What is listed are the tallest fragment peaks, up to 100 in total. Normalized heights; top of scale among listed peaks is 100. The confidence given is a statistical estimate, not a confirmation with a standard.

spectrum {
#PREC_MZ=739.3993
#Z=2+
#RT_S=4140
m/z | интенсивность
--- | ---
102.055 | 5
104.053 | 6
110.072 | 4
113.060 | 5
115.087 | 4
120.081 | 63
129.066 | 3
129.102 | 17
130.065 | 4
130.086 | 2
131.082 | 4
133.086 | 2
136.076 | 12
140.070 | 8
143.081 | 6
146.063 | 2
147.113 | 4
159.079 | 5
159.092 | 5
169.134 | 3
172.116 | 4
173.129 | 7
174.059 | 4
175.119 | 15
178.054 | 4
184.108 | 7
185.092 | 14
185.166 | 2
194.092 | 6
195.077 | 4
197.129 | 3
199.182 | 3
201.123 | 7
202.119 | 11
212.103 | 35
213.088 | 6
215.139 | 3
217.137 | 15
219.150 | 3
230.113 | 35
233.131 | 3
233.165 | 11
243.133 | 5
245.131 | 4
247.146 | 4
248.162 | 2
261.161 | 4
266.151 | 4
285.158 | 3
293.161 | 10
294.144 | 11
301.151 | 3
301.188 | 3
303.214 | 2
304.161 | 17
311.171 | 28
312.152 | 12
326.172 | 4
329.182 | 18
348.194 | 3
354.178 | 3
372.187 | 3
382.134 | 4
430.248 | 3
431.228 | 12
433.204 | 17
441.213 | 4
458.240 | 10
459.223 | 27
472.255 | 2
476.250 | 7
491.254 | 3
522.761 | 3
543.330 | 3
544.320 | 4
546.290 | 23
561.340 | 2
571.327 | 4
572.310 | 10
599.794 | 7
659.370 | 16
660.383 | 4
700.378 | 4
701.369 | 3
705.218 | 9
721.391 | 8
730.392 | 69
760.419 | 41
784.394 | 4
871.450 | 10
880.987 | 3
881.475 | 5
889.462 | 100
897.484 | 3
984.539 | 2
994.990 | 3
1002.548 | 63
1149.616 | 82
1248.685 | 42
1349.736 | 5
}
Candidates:
* QTVFIETLIEER (0.99)
PTMs: none
Calculated monoisotopic mass: 1476.7824 Da
Precursor mass error: +1.1 ppm
Intensity explained: 73%
Bond coverage: 11 of 11
Protein's organism: Homo sapiens
Neutral mass: 1476.784 Da
Stretches of unproven order: none
Fragment assignments: imm E 102.055, imm F 120.081, internal TV-CO 173.129, y(1) 175.119, internal TL-H2O 197.129, internal TV 201.123, a(2) 202.119, b(2)-H2O 212.103, b(2)-NH3 213.088, internal TL 215.139, internal VF-CO 219.150, b(2) 230.113, internal FI-CO 233.165, internal IE 243.133, internal VF 247.146, internal FI 261.161, a(3) 301.188, y(2) 304.161, b(3)-H2O 311.171, b(3)-NH3 312.152, b(3) 329.182, internal TVF 348.194, y(3) 433.204, b(4)-H2O 458.240, b(4)-NH3 459.223, b(4) 476.250, y(4) 546.290, b(5)-H2O 571.327, b(5)-NH3 572.310, y(5) 659.370, parent-H2O++ 730.392, y(6) 760.419, y(7)-H2O 871.450, y(7) 889.462, y(8)-H2O 984.539, y(8) 1002.548, y(9) 1149.616, y(10) 1248.685, y(11) 1349.736

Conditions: Sample species: Homo sapiens. The peptides come from proteins digested with trypsin. Spectra from Q Exactive, fragmentation method HCD.